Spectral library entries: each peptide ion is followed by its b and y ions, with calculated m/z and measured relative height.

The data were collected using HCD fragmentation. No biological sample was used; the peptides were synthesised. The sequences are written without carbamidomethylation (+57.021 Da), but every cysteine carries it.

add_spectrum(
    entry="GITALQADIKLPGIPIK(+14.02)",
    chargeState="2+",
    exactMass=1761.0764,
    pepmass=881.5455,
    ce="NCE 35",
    masses=np.array([161.128, 171.113, 272.160, 274.213, 343.198, 371.265, 456.282, 584.340, 638.424, 653.908, 751.508, 770.404, 796.493, 879.603, 992.687, 1107.714, 1124.667, 1178.751, 1306.809, 1419.893]),
    heights=np.array([150, 110, 250, 30, 320, 730, 110, 40, 1000, 40, 240, 40, 30, 210, 150, 180, 30, 220, 140, 40]),
    assignment=["y1", "b2", "b3", "y2", "b4", "y3", "b5", "b6", "y6", "y12++", "y7", "b8", "y15++", "y8", "y9", "y10", "b11", "y11", "y12", "y13"]
)

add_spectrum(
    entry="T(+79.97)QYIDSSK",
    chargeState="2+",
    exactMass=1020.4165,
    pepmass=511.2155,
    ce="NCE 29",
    masses=np.array([147.113, 234.145, 321.177, 420.709, 436.204, 549.288, 712.351, 840.410]),
    heights=np.array([410, 80, 250, 50, 320, 440, 1000, 250]),
    assignment=["y1", "y2", "y3", "y7++", "y4", "y5", "y6", "y7"]
)

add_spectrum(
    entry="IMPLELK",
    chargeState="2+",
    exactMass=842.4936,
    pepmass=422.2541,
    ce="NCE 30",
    masses=np.array([147.113, 245.132, 260.197, 300.192, 389.239, 502.324, 599.376, 730.417]),
    heights=np.array([80, 90, 120, 350, 100, 110, 1000, 70]),
    assignment=["y1", "b2", "y2", "y5++", "y3", "y4", "y5", "y6"]
)

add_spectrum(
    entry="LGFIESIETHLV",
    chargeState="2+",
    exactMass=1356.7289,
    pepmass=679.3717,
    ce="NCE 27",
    masses=np.array([171.113, 318.181, 431.265, 560.308, 564.290, 594.319, 598.320, 711.404, 798.436, 927.478, 1040.562, 1244.652]),
    heights=np.array([70, 620, 100, 90, 100, 140, 200, 180, 650, 1000, 350, 160]),
    assignment=["b2", "b3", "b4", "b5", "b10++", "y10++", "y5", "y6", "y7", "y8", "y9", "y11"]
)

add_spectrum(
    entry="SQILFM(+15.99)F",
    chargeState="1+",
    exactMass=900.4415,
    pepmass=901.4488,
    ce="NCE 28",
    masses=np.array([216.098, 313.122, 329.182, 442.266, 460.190, 573.274, 589.334, 736.370]),
    heights=np.array([180, 840, 1000, 510, 910, 230, 310, 150]),
    assignment=["b2", "y2", "b3", "b4", "y3", "y4", "b5", "b6"]
)

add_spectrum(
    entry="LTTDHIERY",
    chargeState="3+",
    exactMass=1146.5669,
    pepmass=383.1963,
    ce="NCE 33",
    masses=np.array([182.081, 215.139, 338.182, 359.188, 405.703, 416.701, 467.225, 517.749, 568.273, 580.309, 717.368, 832.395, 933.442]),
    heights=np.array([60, 70, 240, 890, 40, 330, 970, 320, 30, 1000, 530, 360, 40]),
    assignment=["y1", "b2", "y2", "y5++", "b7++", "y6++", "y3", "y8++", "b5", "y4", "y5", "y6", "y7"]
)

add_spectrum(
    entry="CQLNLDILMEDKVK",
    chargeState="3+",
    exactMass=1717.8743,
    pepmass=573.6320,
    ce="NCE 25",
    masses=np.array([147.113, 246.181, 289.096, 374.276, 375.197, 402.181, 431.739, 488.281, 489.303, 516.224, 545.794, 602.336, 618.346, 629.308, 659.358, 715.900, 744.334, 749.386, 779.929, 786.892, 857.419, 862.470, 970.503, 975.554, 1090.581, 1203.665]),
    heights=np.array([140, 20, 280, 70, 210, 100, 300, 170, 100, 120, 100, 110, 400, 100, 360, 1000, 610, 920, 80, 20, 380, 500, 100, 70, 50, 20]),
    assignment=["y1", "y2", "b2", "y3", "y6++", "b3", "y7++", "y8++", "y4", "b4", "y9++", "y10++", "y5", "b5", "y11++", "y12++", "b6", "y6", "y13++", "b13++", "b7", "y7", "b8", "y8", "y9", "y10"]
)